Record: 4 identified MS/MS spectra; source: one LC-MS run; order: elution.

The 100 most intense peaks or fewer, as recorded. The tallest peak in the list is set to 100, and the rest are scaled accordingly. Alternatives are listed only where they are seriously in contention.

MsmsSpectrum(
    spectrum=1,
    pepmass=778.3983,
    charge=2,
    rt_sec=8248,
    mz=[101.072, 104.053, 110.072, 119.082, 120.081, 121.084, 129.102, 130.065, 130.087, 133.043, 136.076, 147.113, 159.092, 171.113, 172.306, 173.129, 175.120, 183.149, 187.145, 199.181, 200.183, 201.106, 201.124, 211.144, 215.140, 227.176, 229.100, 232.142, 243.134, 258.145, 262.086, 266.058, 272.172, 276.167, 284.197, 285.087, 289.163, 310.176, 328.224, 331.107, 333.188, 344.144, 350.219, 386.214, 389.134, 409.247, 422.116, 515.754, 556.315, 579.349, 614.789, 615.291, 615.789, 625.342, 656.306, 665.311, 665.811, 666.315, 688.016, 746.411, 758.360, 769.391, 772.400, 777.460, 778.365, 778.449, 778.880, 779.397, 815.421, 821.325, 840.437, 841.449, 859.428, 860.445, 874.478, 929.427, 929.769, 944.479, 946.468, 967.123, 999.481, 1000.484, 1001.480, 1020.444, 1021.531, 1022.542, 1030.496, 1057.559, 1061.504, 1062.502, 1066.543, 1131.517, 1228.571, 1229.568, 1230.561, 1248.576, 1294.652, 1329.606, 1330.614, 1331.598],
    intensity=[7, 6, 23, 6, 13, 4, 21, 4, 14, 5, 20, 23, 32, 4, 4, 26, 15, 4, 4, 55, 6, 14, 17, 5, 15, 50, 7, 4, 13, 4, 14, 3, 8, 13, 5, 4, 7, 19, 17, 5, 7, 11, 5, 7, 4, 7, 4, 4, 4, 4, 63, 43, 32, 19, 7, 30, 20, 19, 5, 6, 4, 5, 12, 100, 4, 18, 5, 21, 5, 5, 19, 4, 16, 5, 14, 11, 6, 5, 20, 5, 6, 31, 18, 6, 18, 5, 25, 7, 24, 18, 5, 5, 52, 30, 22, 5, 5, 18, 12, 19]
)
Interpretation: IITPMC[Carbamidomethyl]SSSGIVYK, probability 0.99
Mods: carbamidomethylation on C6
Chemical formula: C68H114N16O21S2
Precursor mass error: +2.2 ppm
Matched intensity: 50%
Bond coverage: 9 of 13
Species: Homo sapiens
Residues whose order the peaks leave open: G10-I11
Annotated peaks:
y1: 147.113
y2: 310.176
y3: 409.247
y5: 579.349
y8: 840.437
y9: 1000.484
y10: 1131.517
y11: 1228.571
y11++: 614.789
y12: 1329.606
y12++: 665.311
b2: 227.176
b3: 328.224
b5: 556.315
y1-H2O: 129.102
y1-NH3: 130.087
y12-H2O++: 656.306
a2: 199.181
precursor-H2O++: 769.391
int GI: 171.113
int IT-CO: 187.145
int PM-CO: 201.106
int IT: 215.140
int PM: 229.100
int SGI: 258.145
Imm-M: 104.053
Imm-C(cam): 133.043
Imm-Y: 136.076
a2 isotope: 200.183
y11++ isotope: 615.291
y11++ 2nd isotope: 615.789
y12++ isotope: 665.811
y12++ 2nd isotope: 666.315
y9 isotope: 1001.480
y11 isotope: 1229.568
y11 2nd isotope: 1230.561
y12 isotope: 1330.614

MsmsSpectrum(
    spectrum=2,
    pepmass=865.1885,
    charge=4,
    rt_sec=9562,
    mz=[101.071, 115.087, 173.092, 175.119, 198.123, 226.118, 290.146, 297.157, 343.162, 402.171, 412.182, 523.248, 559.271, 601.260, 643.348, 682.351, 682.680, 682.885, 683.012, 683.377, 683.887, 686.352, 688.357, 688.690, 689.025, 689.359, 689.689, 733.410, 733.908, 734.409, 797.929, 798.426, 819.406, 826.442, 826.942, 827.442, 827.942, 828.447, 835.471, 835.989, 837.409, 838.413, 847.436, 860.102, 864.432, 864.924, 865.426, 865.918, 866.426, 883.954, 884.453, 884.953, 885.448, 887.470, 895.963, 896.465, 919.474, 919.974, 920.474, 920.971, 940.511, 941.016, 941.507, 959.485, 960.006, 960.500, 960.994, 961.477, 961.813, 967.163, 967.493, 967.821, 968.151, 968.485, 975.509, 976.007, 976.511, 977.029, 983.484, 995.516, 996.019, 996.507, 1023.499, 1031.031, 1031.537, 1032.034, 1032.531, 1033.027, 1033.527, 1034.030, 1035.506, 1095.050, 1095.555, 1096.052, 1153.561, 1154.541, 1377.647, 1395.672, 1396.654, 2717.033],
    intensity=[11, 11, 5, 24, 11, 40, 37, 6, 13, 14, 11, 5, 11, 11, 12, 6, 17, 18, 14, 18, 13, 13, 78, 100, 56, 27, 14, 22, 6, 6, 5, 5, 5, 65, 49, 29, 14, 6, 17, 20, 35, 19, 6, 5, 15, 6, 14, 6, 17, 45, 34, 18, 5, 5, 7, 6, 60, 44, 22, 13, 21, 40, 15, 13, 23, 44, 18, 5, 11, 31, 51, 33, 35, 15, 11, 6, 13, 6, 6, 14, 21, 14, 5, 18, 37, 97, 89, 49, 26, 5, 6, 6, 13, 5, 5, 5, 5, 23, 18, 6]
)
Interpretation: TASTPTPPQTGGGLEPQAN[Deamidated]GETPQVAVIVRPDDR, probability 0.90
Mods: deamidation on N19
Chemical formula: C146H237N43O54
Precursor mass error: +3.7 ppm
Matched intensity: 63%
Bond coverage: 12 of 33
Species: Homo sapiens
Residues whose order the peaks leave open: T1-A2, S3-T6, P7-G13, L14-E15, P16-Q17, P23-D32
Annotated peaks:
y1: 175.119
y2: 290.146
y12++: 682.885
y13++: 733.410
y14++: 797.929
y15++: 826.442
y16++: 883.954
y17++: 919.474
y19++: 1032.034
y19+++: 688.357
y28+++: 967.163
b2: 173.092
b6: 559.271
b13: 1153.561
b15: 1395.672
b4-H2O: 343.162
int PQ-CO: 198.123
int PQ: 226.118
int PQA: 297.157
int PQAN[Deamidated]: 412.182
Imm-Q: 101.071
y19+++ isotope: 688.690
y19+++ 2nd isotope: 689.025
y19+++ 3rd isotope: 689.359
y13++ isotope: 733.908
y13++ 2nd isotope: 734.409
y14++ isotope: 798.426
y15++ isotope: 826.942
y15++ 2nd isotope: 827.442
y15++ 3rd isotope: 827.942
y16++ isotope: 884.453
y16++ 2nd isotope: 884.953
y16++ 3rd isotope: 885.448
y17++ isotope: 919.974
y17++ 2nd isotope: 920.474
y17++ 3rd isotope: 920.971
y28+++ isotope: 967.493
y28+++ 2nd isotope: 967.821
y28+++ 3rd isotope: 968.151
y19++ isotope: 1032.531
y19++ 2nd isotope: 1033.027
y19++ 3rd isotope: 1033.527

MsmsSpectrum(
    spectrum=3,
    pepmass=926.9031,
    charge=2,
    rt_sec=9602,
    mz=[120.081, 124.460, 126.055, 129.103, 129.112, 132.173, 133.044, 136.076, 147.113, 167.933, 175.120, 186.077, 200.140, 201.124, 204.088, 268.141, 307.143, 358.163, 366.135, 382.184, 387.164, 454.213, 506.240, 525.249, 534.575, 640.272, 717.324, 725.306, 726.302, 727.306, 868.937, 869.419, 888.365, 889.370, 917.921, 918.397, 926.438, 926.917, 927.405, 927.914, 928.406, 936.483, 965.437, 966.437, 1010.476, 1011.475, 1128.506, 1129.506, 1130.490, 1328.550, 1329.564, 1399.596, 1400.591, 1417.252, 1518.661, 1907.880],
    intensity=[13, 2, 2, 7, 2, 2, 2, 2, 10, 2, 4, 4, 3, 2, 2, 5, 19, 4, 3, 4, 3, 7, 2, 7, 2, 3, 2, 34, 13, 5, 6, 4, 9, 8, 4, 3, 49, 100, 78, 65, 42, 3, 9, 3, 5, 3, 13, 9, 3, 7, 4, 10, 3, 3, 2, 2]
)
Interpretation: [Gln->pyro-Glu]-QRNPMDYPVEDAFC[Carbamidomethyl]K, probability 0.99
Mods: cyclisation to pyroglutamate on the N-terminus and carbamidomethylation on C14
Chemical formula: C80H117N21O26S2
Precursor mass error: -0.2 ppm
Matched intensity: 31%
Bond coverage: 9 of 14
Species: Homo sapiens
Residues whose order the peaks leave open: Q1-R2, P4-D6, P8-E10
Annotated peaks:
y1: 147.113
y2: 307.143
y3: 454.213
y4: 525.249
y5: 640.272
y8: 965.437
y9: 1128.506
b2: 268.141
b3: 382.184
b6: 725.306
b7: 888.365
b11: 1328.550
b12: 1399.596
y1-H2O: 129.103
precursor-NH3++: 918.397
Imm-F: 120.081
Imm-R: 129.112
Imm-C(cam): 133.044
Imm-Y: 136.076
b7 isotope: 889.370
y8 isotope: 966.437
y9 isotope: 1129.506
b11 isotope: 1329.564
b12 isotope: 1400.591

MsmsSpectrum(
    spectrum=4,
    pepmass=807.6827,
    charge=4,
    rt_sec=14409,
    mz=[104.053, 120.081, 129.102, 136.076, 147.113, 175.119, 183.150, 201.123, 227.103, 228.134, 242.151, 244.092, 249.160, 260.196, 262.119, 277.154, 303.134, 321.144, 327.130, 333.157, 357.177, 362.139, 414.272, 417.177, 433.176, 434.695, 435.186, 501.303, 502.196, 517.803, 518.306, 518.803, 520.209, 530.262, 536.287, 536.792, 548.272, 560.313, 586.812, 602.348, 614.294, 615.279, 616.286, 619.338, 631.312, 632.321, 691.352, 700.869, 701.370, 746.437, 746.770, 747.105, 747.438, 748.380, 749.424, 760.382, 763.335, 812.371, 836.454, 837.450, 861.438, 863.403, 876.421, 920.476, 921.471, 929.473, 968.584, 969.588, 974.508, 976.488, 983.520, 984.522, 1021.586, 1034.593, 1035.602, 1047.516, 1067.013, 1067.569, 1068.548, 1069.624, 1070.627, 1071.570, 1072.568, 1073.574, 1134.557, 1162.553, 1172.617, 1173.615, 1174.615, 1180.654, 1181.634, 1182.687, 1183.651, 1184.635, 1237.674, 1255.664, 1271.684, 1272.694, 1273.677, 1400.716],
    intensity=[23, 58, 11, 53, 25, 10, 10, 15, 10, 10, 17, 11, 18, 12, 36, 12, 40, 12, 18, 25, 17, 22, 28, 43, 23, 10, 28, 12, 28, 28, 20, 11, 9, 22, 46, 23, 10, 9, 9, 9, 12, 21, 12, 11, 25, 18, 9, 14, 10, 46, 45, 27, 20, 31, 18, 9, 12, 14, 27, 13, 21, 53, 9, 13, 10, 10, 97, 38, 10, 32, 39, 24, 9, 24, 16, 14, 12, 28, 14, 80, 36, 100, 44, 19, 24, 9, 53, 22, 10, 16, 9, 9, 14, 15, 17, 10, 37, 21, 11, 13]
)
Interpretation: FNAVAAAHSVVLGYLQDTVVTPLTQQEDIK, probability 0.99
Mods: none
Chemical formula: C145H231N37O46
Precursor mass error: +4.4 ppm
Matched intensity: 36%
Bond coverage: 15 of 29
Species: Homo sapiens
Residues whose order the peaks leave open: F1-N2, V4-V11, L15-T18, Q25-D28
Annotated peaks:
y1: 147.113
y2: 260.196
y6: 760.382
y7: 861.438
y8: 974.508
y9: 1071.570
y9++: 536.287
y10: 1172.617
y10++: 586.812
y11: 1271.684
b2: 262.119
b3: 333.157
b11: 1067.569
b12: 1180.654
b13: 1237.674
b13++: 619.338
b14: 1400.716
b14++: 700.869
b18++: 929.473
y1-H2O: 129.102
b18-H2O++: 920.476
int AVA: 242.151
int LQD: 357.177
Imm-F: 120.081
Imm-Y: 136.076
y9++ isotope: 536.792
b14++ isotope: 701.370
y9 isotope: 1072.568
y9 2nd isotope: 1073.574
y10 isotope: 1173.615
y10 2nd isotope: 1174.615
y11 isotope: 1272.694

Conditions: Derived from Homo sapiens. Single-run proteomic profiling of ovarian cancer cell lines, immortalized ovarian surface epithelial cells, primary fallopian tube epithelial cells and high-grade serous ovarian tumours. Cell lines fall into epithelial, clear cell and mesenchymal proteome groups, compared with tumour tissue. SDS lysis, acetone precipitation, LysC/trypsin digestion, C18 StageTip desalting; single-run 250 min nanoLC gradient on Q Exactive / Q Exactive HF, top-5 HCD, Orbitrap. Sample details: material: cell line; strain: OVCA433. Protein cleavage by trypsin. Note that fragmentation was by HCD.